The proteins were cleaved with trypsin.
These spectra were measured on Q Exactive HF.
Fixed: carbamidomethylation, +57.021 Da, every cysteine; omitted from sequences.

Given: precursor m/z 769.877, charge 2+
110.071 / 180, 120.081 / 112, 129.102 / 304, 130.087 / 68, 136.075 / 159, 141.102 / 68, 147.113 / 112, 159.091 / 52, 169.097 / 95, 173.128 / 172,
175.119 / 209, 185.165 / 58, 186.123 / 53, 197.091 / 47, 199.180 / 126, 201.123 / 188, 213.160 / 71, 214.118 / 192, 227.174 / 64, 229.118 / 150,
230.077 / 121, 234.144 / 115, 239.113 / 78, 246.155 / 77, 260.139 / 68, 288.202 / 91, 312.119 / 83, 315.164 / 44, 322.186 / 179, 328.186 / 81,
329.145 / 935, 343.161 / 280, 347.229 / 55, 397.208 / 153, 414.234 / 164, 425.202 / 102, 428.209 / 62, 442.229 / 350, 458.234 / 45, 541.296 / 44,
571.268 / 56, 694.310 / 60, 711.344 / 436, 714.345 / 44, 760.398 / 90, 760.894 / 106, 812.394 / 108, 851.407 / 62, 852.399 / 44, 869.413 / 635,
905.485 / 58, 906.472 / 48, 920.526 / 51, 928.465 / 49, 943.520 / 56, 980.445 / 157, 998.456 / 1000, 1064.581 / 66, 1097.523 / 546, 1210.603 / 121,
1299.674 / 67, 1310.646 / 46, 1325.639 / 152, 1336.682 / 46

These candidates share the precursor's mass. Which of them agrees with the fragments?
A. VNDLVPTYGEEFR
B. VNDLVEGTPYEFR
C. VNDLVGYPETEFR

B fits best. Ion types: b and y; matched: 10 for A, 13 for B and 10 for C.

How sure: 99%
Explained peaks:
120.081	imm F
136.075	imm Y
175.119	y1
185.165	int LV-CO
186.123	a2
197.091	b2-NH3
201.123	int DL-CO
213.160	int LV
214.118	b2
229.118	int DL
230.077	int ND
312.119	b3-NH3
322.186	y2
328.186	int DLV
329.145	b3
343.161	int NDL
414.234	a4
425.202	b4-NH3
442.229	b4
541.296	b5
711.344	y5
812.394	y6
851.407	y7-H2O
869.413	y7
980.445	y8-H2O
998.456	y8
1097.523	y9
1210.603	y10
1325.639	y11